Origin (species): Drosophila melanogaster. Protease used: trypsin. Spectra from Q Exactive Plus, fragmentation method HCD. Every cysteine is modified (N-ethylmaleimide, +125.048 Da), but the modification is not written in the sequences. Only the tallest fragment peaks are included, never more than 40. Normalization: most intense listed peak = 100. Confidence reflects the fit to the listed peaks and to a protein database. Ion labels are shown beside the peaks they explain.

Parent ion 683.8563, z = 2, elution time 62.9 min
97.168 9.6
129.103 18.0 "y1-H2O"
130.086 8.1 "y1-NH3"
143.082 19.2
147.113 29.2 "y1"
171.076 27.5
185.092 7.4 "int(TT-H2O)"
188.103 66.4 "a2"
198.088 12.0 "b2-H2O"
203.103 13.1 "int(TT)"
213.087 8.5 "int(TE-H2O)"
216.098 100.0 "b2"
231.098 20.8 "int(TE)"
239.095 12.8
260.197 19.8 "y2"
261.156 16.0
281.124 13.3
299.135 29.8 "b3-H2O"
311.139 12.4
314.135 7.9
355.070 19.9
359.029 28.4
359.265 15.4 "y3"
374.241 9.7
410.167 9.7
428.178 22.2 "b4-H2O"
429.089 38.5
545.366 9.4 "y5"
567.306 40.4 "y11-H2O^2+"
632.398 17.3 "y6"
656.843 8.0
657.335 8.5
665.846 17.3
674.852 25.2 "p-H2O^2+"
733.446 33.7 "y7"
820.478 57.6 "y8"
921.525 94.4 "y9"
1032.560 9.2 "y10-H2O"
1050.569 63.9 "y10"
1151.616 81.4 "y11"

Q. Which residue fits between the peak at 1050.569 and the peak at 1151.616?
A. Observed difference: 101.047. Matching residue: threonine (T). Residue mass: 101.048.

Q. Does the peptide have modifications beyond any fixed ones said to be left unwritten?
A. Negative.

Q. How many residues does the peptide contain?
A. Length: 13 residues.

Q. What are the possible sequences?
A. NTTETSTSSVVIK
ID confidence: 99%
Close rivals: none found